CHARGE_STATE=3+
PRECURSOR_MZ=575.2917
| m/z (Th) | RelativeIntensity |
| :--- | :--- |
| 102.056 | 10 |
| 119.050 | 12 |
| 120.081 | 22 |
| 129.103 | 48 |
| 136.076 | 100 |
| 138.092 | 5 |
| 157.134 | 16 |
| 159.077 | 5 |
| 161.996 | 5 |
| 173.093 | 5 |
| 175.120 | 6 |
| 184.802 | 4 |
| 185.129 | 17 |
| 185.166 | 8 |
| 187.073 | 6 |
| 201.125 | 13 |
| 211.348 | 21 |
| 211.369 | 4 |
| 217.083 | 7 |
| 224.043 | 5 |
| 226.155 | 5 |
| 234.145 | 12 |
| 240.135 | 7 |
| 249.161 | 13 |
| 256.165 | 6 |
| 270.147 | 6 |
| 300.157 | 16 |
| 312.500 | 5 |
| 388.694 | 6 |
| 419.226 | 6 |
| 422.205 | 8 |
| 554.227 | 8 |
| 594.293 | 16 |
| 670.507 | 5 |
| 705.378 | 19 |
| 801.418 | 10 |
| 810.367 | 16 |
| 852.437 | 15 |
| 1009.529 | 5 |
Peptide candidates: {"KPMTLTELSEATGMSK": 0.90}
Modifications: none
Molecular formula: C72H126N18O26S2
Precursor error: +0.0 ppm
Explained intensity: 25%
Protein: Putative HTH-type transcriptional regulator YvaV (yvaV, C0SPB8)
Residues: 45-60
Precursor neutral mass: 1722.853 Da
Stretches of unproven order: K1-P2, M3-E7, S9-E10, A11-T12, G13-M14, S15-K16
Fragment assignments: {"y1-H2O": 129.103, "y8": 810.367, "y6": 594.293, "y2": 234.145, "b7": 801.418, "Imm-E": 102.056, "y4": 422.205, "b2": 226.155}

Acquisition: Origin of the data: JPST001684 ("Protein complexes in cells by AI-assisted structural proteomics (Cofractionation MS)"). The origin of the sample is Bacillus subtilis subsp. subtilis str. 168. Experimental condition: strain: 168. Enzyme: trypsin. For these measurements the instrument was Q Exactive.